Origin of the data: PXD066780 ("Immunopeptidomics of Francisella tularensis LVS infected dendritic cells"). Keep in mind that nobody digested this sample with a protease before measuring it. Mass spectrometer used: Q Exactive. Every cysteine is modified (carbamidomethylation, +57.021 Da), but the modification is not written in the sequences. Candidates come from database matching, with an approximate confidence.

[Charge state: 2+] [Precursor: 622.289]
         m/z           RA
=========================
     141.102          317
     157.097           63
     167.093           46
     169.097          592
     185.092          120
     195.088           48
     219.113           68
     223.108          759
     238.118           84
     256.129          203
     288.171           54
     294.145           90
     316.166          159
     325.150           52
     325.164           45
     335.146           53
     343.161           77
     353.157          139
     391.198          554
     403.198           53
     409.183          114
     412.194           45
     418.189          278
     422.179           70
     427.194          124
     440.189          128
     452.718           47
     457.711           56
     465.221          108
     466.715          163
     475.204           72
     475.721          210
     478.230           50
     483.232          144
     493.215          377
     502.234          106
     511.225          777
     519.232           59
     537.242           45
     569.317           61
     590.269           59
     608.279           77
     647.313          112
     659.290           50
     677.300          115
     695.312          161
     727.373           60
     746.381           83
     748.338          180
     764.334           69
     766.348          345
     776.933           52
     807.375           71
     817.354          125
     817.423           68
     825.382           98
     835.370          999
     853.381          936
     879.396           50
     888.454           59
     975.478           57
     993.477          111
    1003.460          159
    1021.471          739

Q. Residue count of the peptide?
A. It has 14 residues.

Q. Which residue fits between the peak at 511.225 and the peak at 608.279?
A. That is a gap of 97.054, so it matches proline (P) (residue mass 97.053).

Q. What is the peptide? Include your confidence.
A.
- GTGHSAPSASPAFG [99%]

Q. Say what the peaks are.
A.
141.10: AP-CO internal
157.10: PS-CO internal
167.09: GH-CO internal
169.10: AP internal
185.09: PS internal
195.09: GH internal
219.11: AF internal
223.11: y2
238.12: SAP-H2O internal
256.13: SAP internal
294.15: y3
316.17: PAF internal
325.16: a4
335.15: b4-H2O
343.16: SAPS internal
353.16: b4
391.20: y4
403.20: SPAF internal
412.19: a5
418.19: b10-H2O^2
422.18: b5-H2O
427.19: b10^2
440.19: b5
466.72: b11-H2O^2
475.72: b11^2
478.23: y5
483.23: a6
493.22: b6-H2O
502.23: b12-H2O^2
511.23: b6
590.27: b7-H2O
608.28: b7
677.30: b8-H2O
695.31: b8
748.34: b9-H2O
766.35: b9
825.38: a10
835.37: b10-H2O
853.38: b10
993.48: a12
1003.46: b12-H2O
1021.47: b12

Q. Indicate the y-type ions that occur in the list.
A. y2, y3, y4 and y5.

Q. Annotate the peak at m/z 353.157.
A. m/z 353.157 is due to b4, that is, the first 4 residues (GTGH), charge 1+.

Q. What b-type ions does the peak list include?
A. b4, b5, b6, b7, b8, b9, b10, b11 and b12.